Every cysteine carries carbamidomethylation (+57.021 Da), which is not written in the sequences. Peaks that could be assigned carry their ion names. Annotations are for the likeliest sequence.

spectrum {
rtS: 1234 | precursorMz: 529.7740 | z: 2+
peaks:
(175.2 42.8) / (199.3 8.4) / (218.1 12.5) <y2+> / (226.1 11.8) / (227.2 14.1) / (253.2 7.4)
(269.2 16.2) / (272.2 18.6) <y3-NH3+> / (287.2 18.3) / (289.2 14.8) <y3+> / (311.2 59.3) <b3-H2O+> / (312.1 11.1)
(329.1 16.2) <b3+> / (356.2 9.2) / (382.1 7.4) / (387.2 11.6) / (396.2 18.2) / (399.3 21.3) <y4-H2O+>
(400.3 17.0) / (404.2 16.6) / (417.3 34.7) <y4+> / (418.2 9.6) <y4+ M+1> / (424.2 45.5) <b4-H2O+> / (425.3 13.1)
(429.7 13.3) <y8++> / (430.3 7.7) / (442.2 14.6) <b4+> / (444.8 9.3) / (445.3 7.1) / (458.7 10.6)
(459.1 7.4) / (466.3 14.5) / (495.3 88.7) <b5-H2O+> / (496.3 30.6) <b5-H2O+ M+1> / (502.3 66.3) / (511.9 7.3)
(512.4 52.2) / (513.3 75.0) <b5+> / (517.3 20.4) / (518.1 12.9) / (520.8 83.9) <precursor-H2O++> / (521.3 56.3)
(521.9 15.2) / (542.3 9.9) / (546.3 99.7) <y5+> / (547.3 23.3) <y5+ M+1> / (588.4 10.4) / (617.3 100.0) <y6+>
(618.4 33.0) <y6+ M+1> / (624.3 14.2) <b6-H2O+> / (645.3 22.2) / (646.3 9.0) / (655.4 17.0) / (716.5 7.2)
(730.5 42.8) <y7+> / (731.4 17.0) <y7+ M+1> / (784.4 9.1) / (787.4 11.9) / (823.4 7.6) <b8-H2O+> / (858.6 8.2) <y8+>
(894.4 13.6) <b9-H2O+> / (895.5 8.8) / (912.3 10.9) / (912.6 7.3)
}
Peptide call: EAQLAEQAAK
Reliability: confident, 99%
Runners-up: n/a
Modifications: none
Calculated mass: 1057.5404 Da
Precursor mass error: -6.6 ppm
Intensity explained: 59%
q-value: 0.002
Taxon: Prymnesium parvum
Precursor neutral mass: 1057.533 Da

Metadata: The sample was obtained from Prymnesium parvum. The sample: strain: 12B1; material: lyophilized cell pellet; extract: tryptic peptides (urea/SDS lysate). The digesting enzyme was trypsin. Note that the data were acquired on Orbitrap Fusion with CID fragmentation. Expect fragment mass errors of up to 0.5 m/z.